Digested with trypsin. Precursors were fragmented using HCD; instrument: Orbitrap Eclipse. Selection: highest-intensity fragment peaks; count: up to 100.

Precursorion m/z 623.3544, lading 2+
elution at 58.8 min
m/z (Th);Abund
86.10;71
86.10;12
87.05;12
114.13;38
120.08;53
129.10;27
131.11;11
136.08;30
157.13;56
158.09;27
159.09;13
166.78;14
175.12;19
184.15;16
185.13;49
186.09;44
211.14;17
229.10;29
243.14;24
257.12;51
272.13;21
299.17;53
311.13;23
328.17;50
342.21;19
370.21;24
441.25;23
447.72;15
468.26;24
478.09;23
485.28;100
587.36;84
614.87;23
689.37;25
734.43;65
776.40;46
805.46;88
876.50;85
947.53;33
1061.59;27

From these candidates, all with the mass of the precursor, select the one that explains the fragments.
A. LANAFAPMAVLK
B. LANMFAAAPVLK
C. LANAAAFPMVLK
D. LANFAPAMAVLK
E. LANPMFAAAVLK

It is C, LANAAAFPMVLK.

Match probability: 99%
Fragment annotation: 587.36: y5, 734.43: y6, 805.46: y7, 876.50: y8, 947.53: y9, 1061.59: y10, 185.13: b2, 299.17: b3, 370.21: b4, 441.25: b5, 129.10: y1-18, 157.13: a2, 342.21: a4, 158.09: int. AN-28, 186.09: int. AN, 229.10: int. PM, 257.12: int. ANA, 328.17: int. PMV, 86.10: immonium L/I, 87.05: immonium N, 120.08: immonium F